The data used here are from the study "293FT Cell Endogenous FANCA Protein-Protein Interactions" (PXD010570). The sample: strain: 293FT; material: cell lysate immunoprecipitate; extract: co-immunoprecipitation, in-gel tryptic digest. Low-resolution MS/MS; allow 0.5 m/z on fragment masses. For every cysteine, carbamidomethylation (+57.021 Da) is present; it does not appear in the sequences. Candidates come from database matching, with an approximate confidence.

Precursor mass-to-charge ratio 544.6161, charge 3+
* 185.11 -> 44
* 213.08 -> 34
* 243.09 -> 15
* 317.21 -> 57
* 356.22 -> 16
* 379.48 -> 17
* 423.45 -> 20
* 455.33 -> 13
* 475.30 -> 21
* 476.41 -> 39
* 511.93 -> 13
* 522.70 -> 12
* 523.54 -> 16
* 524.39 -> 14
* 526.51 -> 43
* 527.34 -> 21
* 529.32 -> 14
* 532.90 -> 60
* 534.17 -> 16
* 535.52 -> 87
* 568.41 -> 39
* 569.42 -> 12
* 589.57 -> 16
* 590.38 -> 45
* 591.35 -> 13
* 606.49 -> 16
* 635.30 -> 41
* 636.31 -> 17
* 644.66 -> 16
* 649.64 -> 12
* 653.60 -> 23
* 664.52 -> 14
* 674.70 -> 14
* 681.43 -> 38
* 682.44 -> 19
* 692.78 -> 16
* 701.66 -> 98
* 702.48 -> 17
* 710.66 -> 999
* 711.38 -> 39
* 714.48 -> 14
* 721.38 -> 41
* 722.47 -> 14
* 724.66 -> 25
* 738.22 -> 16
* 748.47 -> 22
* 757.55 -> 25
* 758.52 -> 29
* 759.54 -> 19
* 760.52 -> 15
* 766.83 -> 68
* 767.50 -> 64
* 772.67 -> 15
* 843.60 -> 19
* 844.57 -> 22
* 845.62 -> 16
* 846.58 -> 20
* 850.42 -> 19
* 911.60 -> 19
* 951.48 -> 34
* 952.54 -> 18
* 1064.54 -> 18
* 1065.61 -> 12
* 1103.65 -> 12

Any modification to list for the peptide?
No.

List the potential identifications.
{"DNPKICRIYNPNK": "99%"}

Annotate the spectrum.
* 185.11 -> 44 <unknown>
* 213.08 -> 34 <b2-NH3>
* 243.09 -> 15 <unknown>
* 317.21 -> 57 <unknown>
* 356.22 -> 16 <unknown>
* 379.48 -> 17 <unknown>
* 423.45 -> 20 <unknown>
* 455.33 -> 13 <unknown>
* 475.30 -> 21 <unknown>
* 476.41 -> 39 <unknown>
* 511.93 -> 13 <unknown>
* 522.70 -> 12 <unknown>
* 523.54 -> 16 <unknown>
* 524.39 -> 14 <unknown>
* 526.51 -> 43 <unknown>
* 527.34 -> 21 <unknown>
* 529.32 -> 14 <unknown>
* 532.90 -> 60 <y8²⁺>
* 534.17 -> 16 <unknown>
* 535.52 -> 87 <unknown>
* 568.41 -> 39 <b5>
* 569.42 -> 12 <b5 iso1>
* 589.57 -> 16 <unknown>
* 590.38 -> 45 <unknown>
* 591.35 -> 13 <unknown>
* 606.49 -> 16 <unknown>
* 635.30 -> 41 <y5>
* 636.31 -> 17 <y5 iso1>
* 644.66 -> 16 <unknown>
* 649.64 -> 12 <unknown>
* 653.60 -> 23 <y10²⁺>
* 664.52 -> 14 <unknown>
* 674.70 -> 14 <unknown>
* 681.43 -> 38 <unknown>
* 682.44 -> 19 <unknown>
* 692.78 -> 16 <unknown>
* 701.66 -> 98 <y11²⁺>
* 702.48 -> 17 <unknown>
* 710.66 -> 999 <unknown>
* 711.38 -> 39 <b6-NH3>
* 714.48 -> 14 <unknown>
* 721.38 -> 41 <unknown>
* 722.47 -> 14 <unknown>
* 724.66 -> 25 <unknown>
* 738.22 -> 16 <unknown>
* 748.47 -> 22 <y6>
* 757.55 -> 25 <unknown>
* 758.52 -> 29 <unknown>
* 759.54 -> 19 <unknown>
* 760.52 -> 15 <unknown>
* 766.83 -> 68 <unknown>
* 767.50 -> 64 <unknown>
* 772.67 -> 15 <unknown>
* 843.60 -> 19 <unknown>
* 844.57 -> 22 <unknown>
* 845.62 -> 16 <unknown>
* 846.58 -> 20 <unknown>
* 850.42 -> 19 <unknown>
* 911.60 -> 19 <unknown>
* 951.48 -> 34 <unknown>
* 952.54 -> 18 <unknown>
* 1064.54 -> 18 <unknown>
* 1065.61 -> 12 <unknown>
* 1103.65 -> 12 <unknown>